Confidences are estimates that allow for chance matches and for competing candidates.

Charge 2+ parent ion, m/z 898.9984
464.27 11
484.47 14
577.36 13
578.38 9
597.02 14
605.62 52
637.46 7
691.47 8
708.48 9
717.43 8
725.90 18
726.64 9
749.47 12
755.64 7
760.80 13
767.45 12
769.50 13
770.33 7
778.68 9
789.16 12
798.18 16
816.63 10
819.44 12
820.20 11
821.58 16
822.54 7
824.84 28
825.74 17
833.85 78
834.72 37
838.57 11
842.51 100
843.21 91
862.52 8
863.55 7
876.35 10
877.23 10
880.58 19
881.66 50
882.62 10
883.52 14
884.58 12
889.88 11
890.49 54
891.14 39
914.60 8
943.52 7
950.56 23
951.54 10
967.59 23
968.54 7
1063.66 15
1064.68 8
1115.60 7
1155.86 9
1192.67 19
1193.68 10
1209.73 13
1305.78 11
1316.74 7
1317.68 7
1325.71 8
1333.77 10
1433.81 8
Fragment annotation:
| m/z | ion |
|---|---|
| 717.43 | y(6) |
| 838.57 | b(7) |
| 967.59 | b(8) +E |
| 484.47 | b(8)++ |
| 1209.73 | b(10) +IE |
| 605.62 | b(10)++ |
| 833.85 | b(14)++ |
| 637.46 | b(5)-NH3 |
| 708.48 | b(6)-NH3 |
| 950.56 | b(8)-NH3 |
| 1063.66 | b(9)-NH3 |
| 1192.67 | b(10)-NH3 |
| 1305.78 | b(11)-NH3 |
| 1433.81 | b(12)-NH3 |
| 890.49 | prec-H2O++ |
| 951.54 | b(8)-NH3 isotope |
| 968.54 | b(8) isotope |
| 1064.68 | b(9)-NH3 isotope |
| 1193.68 | b(10)-NH3 isotope |
Peptide call: RRNVQALEIELQSQL, 99%
Modified residues: none
Chemical formula: C76H133N25O25
Calculated mass: 1795.9904 Da
Bonds covered: 5 of 14
Species: Homo sapiens
Order taken from the database: R1-L7, L11-Q14

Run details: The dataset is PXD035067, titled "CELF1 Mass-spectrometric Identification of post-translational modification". Organism: Homo sapiens. Sample conditions: strain: MCF-10A; material: cells, GFP-CELF1 immunoprecipitate gel band; genotype: overexpression of GFP-tagged wild-type CELF1; extract: chymotrypsin digest. The enzyme used for digestion was chymotrypsin. Measured on Orbitrap Fusion Lumos (CID). Low-resolution MS/MS; allow 0.5 m/z on fragment masses.